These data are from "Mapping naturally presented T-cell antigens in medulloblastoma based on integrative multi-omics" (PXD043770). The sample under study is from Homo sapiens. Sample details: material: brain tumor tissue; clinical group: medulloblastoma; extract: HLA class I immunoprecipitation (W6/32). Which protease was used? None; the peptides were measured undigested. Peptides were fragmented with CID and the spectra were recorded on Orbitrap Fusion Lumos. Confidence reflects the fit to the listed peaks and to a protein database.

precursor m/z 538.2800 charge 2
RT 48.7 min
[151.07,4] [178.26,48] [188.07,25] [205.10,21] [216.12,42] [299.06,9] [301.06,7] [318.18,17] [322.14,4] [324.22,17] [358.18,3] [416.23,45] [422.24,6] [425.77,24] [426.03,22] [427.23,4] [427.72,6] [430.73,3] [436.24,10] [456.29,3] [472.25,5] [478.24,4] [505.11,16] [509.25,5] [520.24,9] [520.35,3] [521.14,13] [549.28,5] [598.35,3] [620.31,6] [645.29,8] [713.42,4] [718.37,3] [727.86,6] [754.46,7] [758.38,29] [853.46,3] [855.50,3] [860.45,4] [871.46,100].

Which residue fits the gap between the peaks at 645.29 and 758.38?
The interval measures 113.09 and matches leucine or isoleucine (L/I), residue mass 113.08.

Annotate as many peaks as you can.
- y1+, 205.10
- y2+, 318.18
- b3+, 358.18
- b8-H2O++, 427.23
- b8-NH3++, 427.72
- b8++, 436.24
- y8-H2O++, 472.25
- b6+, 645.29
- y6+, 718.37
- b7+, 758.38
- b8-H2O+, 853.46
- b8+, 871.46

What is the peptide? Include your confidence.
1) NSRTGEILW (confidence 99%)

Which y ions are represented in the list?
y1, y2 and y6.

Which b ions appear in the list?
b3, b6, b7 and b8.

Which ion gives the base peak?
At m/z 871.46 the ion is b8+, which denotes the first 8 residues (NSRTGEIL), charge 1+.